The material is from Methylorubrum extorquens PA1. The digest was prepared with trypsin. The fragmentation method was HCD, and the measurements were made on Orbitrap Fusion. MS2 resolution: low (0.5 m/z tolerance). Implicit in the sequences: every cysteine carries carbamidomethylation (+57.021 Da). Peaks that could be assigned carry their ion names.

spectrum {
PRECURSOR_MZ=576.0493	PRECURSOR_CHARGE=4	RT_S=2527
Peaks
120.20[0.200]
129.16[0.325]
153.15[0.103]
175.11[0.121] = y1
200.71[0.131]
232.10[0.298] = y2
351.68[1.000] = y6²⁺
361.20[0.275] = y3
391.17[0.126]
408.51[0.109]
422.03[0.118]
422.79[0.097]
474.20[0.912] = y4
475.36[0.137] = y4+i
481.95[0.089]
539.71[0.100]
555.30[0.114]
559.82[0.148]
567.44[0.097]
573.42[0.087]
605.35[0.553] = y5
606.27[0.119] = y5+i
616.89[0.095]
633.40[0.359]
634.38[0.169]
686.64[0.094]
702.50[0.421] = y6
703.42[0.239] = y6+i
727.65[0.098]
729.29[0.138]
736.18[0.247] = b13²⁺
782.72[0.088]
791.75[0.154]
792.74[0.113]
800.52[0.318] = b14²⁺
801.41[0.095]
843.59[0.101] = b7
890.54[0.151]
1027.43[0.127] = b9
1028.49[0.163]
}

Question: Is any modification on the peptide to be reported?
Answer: Modifications to report: none.

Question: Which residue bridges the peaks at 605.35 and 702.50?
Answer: The gap comes to 97.15. The residue that fits is proline (P), residue mass 97.05.

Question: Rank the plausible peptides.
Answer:
1) VKQETQEIAKVESEPMLEGR: 99%

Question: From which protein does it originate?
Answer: Translation initiation factor IF-3 (infC, B7KV98), residues 145 to 164.